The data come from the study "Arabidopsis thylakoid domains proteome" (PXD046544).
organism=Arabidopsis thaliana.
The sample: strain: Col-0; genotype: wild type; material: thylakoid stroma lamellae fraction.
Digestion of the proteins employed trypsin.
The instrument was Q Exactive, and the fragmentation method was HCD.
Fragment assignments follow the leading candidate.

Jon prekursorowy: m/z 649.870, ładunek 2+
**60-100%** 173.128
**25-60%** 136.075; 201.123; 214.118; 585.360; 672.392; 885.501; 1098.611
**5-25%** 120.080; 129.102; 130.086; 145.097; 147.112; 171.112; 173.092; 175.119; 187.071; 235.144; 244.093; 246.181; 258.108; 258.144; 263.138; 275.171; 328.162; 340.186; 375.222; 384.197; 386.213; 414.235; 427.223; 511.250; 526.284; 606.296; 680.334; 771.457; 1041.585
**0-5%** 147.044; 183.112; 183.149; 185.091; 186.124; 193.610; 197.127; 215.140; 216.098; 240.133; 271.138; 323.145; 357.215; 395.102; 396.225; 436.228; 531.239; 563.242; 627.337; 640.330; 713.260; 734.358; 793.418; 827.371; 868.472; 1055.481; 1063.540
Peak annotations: 129.102 (y1-H2O), 130.086 (y1-NH3), 147.112 (y1), 171.112 (internal IG), 173.128 (a2), 183.112 (b2-H2O), 185.091 (internal SP), 186.124 (internal GK[+27.9949]-CO), 201.123 (b2), 214.118 (internal GK[+27.9949]), 240.133 (b3-H2O), 246.181 (y2), 258.144 (b3), 271.138 (internal K[+27.9949]N), 328.162 (internal GK[+27.9949]N), 340.186 (internal PIE), 357.215 (y3-H2O), 375.222 (y3), 396.225 (b4-H2O), 414.235 (b4), 511.250 (b5-NH3), 585.360 (y5), 672.392 (y6), 771.457 (y7), 793.418 (b8-H2O), 868.472 (y8-NH3), 885.501 (y8), 1041.585 (y9), 1098.611 (y10)
Call: SIGK[+27.9949]NVSPIEVK
P(correct): 90%
Mods: formylation on K4; Elemental formula: C57H99N15O19; Matched intensity: 68%; Backbone bonds with an ion: 9 of 11; Precursor neutral mass: 1297.725 Da